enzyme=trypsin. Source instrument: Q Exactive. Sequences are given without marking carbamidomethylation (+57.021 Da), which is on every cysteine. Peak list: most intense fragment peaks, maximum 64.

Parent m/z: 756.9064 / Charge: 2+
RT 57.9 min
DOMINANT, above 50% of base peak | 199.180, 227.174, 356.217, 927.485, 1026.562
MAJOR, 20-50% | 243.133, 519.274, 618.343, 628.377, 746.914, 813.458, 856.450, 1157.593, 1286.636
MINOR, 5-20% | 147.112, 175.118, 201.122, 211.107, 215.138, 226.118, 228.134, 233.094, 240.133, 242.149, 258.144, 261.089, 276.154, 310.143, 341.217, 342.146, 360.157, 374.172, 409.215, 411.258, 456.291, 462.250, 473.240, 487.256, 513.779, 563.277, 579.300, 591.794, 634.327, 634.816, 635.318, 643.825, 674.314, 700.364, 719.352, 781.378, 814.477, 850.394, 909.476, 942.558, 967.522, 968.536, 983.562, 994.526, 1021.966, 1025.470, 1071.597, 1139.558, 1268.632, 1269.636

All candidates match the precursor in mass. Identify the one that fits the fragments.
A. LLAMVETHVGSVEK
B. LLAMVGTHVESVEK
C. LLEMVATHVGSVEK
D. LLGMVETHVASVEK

It is C, LLEMVATHVGSVEK. The b and y ions that match come to 11 for A, 7 for B, 18 for C and 7 for D.

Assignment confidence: 0.99
Peaks accounted for: y(9)+ (927.485), a(2)+ (199.180), b(2)+ (227.174), b(3)+ (356.217), y(10)+ (1026.562), y(12)+ (1286.636), y(5)+ (519.274), y(8)+ (856.450), y(11)+ (1157.593), LE internal (243.133), y(6)+ (618.343), b(4)+ (487.256), y(1)+ (147.112), y(2)-H2O+ (258.144), y(12)-H2O++ iso1 (635.318), y(11)++ (579.300), y(12)++ (643.825), y(12)-H2O++ (634.816), EM internal (261.089), y(2)+ (276.154), LEM internal (374.172), y(13)++ (700.364), LEMV internal (473.240), y(12)-H2O+ iso1 (1269.636), b(9)+ (994.526), y(10)++ (513.779), LE-CO internal (215.138), EM-CO internal (233.094), EMV internal (360.157), y(12)-H2O+ (1268.632), y(9)-H2O+ (909.476), y(4)+ (462.250), VATH internal (409.215), EMV-H2O internal (342.146)